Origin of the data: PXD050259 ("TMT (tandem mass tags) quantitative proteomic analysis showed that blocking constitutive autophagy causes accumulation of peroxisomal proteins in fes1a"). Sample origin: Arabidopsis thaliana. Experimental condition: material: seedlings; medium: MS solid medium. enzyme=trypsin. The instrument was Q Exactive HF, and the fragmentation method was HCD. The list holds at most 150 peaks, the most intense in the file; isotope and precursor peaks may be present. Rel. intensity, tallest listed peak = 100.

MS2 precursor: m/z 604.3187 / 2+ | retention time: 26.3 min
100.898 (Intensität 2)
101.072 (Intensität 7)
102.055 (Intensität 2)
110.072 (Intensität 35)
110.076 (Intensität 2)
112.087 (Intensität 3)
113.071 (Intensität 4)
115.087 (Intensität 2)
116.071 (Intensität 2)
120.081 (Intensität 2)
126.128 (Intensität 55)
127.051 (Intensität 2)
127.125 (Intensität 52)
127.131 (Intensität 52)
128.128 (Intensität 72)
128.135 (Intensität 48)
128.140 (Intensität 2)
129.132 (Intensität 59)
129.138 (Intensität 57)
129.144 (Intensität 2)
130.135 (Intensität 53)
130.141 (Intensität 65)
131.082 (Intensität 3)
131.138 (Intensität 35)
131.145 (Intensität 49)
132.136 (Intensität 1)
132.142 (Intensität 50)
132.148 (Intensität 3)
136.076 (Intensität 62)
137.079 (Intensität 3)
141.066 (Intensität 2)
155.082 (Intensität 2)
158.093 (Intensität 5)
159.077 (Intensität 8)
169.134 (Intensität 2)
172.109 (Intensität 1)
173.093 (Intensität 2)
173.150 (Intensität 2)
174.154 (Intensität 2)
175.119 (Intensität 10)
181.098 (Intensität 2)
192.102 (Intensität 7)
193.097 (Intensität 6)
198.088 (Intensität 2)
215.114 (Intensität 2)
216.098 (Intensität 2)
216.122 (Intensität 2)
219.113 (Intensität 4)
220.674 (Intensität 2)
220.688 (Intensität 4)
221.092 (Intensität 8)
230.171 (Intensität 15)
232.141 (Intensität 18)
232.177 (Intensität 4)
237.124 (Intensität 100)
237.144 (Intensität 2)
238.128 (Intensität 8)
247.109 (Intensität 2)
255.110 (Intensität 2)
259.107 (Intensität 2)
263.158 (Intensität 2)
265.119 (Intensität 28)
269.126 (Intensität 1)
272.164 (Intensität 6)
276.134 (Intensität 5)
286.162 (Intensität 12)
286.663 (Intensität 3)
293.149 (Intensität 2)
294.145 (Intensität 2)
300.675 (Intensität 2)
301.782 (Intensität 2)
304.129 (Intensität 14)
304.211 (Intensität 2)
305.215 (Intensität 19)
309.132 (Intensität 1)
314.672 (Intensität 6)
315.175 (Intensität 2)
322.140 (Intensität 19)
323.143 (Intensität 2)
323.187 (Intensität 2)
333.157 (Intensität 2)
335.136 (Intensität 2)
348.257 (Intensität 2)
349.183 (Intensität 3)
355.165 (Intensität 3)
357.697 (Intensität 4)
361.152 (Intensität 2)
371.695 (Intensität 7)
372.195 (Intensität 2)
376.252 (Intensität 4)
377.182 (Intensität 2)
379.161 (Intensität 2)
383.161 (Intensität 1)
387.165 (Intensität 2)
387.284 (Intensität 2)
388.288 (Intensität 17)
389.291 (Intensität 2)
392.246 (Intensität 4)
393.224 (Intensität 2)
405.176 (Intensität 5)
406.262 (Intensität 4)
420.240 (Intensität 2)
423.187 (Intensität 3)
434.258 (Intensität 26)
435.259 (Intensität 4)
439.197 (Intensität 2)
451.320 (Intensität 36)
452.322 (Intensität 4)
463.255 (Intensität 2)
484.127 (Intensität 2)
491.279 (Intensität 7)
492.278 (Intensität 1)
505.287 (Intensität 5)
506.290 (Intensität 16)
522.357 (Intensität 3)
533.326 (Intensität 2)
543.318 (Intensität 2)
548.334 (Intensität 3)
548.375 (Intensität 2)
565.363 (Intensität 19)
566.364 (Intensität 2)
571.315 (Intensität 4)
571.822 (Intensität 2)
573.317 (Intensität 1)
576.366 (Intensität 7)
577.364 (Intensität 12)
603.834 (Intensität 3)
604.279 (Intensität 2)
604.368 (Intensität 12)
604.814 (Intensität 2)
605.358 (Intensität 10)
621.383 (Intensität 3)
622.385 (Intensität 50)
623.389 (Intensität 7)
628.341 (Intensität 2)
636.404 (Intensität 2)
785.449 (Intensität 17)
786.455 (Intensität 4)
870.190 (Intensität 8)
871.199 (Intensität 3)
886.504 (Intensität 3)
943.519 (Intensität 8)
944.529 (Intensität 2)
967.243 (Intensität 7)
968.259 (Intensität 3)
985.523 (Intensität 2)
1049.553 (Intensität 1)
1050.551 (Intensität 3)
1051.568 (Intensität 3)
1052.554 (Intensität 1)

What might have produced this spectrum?
TYGTYGNK[+304.2071] [almost certain]

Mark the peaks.
reporter = 126.128 | reporter = 127.125 | reporter = 127.131 | reporter = 128.128 | reporter = 128.135 | reporter = 128.140 | reporter = 129.132 | reporter = 129.138 | reporter = 129.144 | reporter = 130.135 | reporter = 130.141 | internal GT-CO = 131.082 | reporter = 131.138 | reporter = 131.145 | reporter = 132.136 | reporter = 132.142 | reporter = 132.148 | imm Y = 136.076 | imm Y iso1 = 137.079 | internal GT-H2O = 141.066 | internal GT = 159.077 | internal YG-CO = 193.097 | internal YG = 221.092 | a2 = 237.124 | a2 iso1 = 238.128 | b2-H2O = 247.109 | b2 = 265.119 | a3 = 294.145 | b3-H2O = 304.129 | intact tag = 305.215 | b3 = 322.140 | b3 iso1 = 323.143 | internal YGN = 335.136 | internal GTYG = 379.161 | y4++ = 393.224 | b4-H2O = 405.176 | b4 = 423.187 | y1 = 451.320 | y1 iso1 = 452.322 | y6-H2O++ = 463.255 | y2-NH3 = 548.334 | y2 = 565.363 | y2 iso1 = 566.364 | y3 = 622.385 | y3 iso1 = 623.389 | y4 = 785.449 | y4 iso1 = 786.455 | y5 = 886.504 | y6 = 943.519 | y6 iso1 = 944.529

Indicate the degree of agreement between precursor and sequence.
By calculation the m/z is 604.3175, which means an error of +1.9 ppm.

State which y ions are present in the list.
y1, y2, y3, y4, y5 and y6.

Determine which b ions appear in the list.
b2, b3 and b4.